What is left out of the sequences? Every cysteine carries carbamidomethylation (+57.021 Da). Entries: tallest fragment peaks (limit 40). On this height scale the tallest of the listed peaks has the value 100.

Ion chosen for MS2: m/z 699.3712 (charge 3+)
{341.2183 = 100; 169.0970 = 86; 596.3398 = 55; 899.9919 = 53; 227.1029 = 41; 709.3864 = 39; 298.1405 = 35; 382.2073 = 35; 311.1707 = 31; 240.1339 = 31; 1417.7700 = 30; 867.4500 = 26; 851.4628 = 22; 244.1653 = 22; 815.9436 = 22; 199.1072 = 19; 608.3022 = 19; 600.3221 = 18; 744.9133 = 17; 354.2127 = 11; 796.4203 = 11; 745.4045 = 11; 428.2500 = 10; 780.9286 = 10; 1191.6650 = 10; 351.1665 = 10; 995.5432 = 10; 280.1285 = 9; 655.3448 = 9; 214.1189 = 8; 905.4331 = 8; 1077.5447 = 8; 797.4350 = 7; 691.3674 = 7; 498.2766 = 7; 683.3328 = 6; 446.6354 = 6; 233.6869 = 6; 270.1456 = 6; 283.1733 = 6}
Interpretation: APEPAAAAPEPVKAAEPASPPK (0.99)
Modifications: none
Molecular formula: C94H150N24O30
Theoretical neutral mass: 2095.0950 Da
Mass error: -1.5 ppm
Share of listed intensity explained: 87%
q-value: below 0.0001
Stretches of unproven order: A1-P2, P9-E10, P11-V12, A15-E16, P17-A18, P21-K22
Identified fragments:
- y3, 341.2183
- b2, 169.0970
- y6, 596.3398
- y19++, 899.9919
- int PE, 227.1029
- y14++, 709.3864
- b3, 298.1405
- int PAAAA, 382.2073
- int PAAA, 311.1707
- int PAA, 240.1339
- y14, 1417.7700
- y9, 867.4500
- y18++, 851.4628
- y2, 244.1653
- y17++, 815.9436
- int PE-CO, 199.1072
- b7, 608.3022
- y15++, 744.9133
- y8, 796.4203
- y4, 428.2500
- y12, 1191.6650
- y10, 995.5432
- b3-H2O, 280.1285
- int AAA, 214.1189
- b10, 905.4331
- y10++, 498.2766
- a3, 270.1456

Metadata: The sample originates from Caulobacter vibrioides. Sample details: strain: NA1000 derivative; material: cells; extract: anti-FLAG co-immunoprecipitation after formaldehyde crosslinking. Enzyme used for proteolysis: trypsin. Mass spectrometer Q Exactive Plus, fragmentation HCD.